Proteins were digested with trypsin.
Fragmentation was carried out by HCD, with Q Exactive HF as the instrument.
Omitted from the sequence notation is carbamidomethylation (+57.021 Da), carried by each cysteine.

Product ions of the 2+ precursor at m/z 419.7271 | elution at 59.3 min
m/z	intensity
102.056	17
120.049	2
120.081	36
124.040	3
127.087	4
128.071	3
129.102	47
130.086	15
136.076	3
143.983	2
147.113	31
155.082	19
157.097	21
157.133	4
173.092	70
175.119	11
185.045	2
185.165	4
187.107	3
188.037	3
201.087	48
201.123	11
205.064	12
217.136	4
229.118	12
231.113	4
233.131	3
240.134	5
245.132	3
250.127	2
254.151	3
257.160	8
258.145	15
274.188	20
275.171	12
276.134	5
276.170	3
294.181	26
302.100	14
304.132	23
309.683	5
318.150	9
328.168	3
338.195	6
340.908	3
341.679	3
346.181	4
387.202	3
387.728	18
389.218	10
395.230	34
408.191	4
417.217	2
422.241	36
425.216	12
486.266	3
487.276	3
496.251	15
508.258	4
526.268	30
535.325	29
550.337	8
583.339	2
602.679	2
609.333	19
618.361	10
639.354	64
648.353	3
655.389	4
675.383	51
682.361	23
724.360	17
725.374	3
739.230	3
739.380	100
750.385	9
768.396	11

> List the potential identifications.
1. VGM[Oxidation]IFQK: very strong, 99%

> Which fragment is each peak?
120.081: imm(F)
129.102: a2
130.086: y1-NH3
147.113: y1
157.097: b2
240.134: b3-CH4SO
257.160: y2-H2O
258.145: y2-NH3
275.171: y2
276.134: a3
304.132: b3
318.150: internal-GM[Oxidation]I
387.728: precursor-CH4SO^2
389.218: internal-IFQ
417.217: b4
422.241: y3
535.325: y4
618.361: y5-CH4SO
675.383: y6-CH4SO
682.361: y5
739.380: y6
Probable second peptide in the scan: LDLASYR/2 at m/z 419.23, with y1 175.119, b2 229.118, y3 425.216, y4 496.251, y5 609.333, y6 724.360